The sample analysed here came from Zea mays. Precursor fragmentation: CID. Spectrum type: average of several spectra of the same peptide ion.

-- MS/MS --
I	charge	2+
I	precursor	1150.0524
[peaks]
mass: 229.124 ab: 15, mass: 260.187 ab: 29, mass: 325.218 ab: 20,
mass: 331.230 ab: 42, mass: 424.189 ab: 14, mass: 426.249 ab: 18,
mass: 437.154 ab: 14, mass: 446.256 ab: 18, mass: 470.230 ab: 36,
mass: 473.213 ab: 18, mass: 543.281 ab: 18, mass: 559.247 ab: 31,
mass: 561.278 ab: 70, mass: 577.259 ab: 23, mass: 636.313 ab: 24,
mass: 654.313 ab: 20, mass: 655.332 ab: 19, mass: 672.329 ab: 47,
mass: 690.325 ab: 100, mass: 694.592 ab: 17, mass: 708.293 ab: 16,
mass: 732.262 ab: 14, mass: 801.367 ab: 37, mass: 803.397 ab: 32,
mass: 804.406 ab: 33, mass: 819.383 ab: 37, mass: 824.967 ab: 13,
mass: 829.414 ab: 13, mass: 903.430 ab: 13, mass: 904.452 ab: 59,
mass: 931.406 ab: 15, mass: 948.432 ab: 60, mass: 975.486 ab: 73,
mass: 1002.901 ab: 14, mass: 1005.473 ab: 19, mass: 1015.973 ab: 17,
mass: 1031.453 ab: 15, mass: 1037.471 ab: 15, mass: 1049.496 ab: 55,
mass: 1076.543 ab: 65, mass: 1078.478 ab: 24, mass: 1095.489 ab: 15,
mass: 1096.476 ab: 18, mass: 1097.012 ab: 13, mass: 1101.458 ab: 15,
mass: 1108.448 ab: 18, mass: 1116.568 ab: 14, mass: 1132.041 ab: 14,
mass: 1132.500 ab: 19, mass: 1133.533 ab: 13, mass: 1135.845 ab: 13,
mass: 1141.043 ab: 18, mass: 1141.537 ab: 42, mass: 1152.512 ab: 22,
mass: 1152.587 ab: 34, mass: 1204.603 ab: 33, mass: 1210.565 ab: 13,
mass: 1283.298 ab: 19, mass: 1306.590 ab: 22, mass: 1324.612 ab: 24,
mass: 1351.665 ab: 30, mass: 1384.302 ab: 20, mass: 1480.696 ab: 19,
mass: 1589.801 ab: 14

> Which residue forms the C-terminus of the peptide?
K = lysine.

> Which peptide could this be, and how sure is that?
TTSWTLEEFQTATLEDDALK
Confidence: 99%

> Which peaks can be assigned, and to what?
690.325 = b(6), 975.486 = y(9), 561.278 = y(5), 1076.543 = y(10), 948.432 = b(8), 904.452 = y(8), 672.329 = b(6)-H2O, 1141.537 = prec-NH3 2+, 331.230 = y(3), 801.367 = b(7)-H2O, 819.383 = b(7), 804.406 = y(7) 13C, 1204.603 = y(11), 803.397 = y(7), 559.247 = b(5)-H2O, 1351.665 = y(12), 260.187 = y(2), 1324.612 = b(11), 577.259 = b(5), 1306.590 = b(11)-H2O, 1480.696 = y(13), 1005.473 = y(17) 2+, 1096.476 = b(9) 13C, 446.256 = y(4), 543.281 = y(5)-H2O, 473.213 = int TLEE, 1141.043 = prec-H2O 2+, 1095.489 = b(9), 903.430 = y(16)-H2O 2+

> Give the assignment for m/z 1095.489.
The identity of the m/z 1095.489 peak is b(9): the first 9 residues (TTSWTLEEF), charge 1+.

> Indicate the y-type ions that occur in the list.
y2, y3, y4, y5, y7, y8, y9, y10, y11, y12, y13 and y17.

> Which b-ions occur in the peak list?
b5, b6, b7, b8, b9 and b11.

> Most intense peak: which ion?
m/z 690.325 corresponds to b(6), i.e. the first 6 residues (TTSWTL), charge 1+.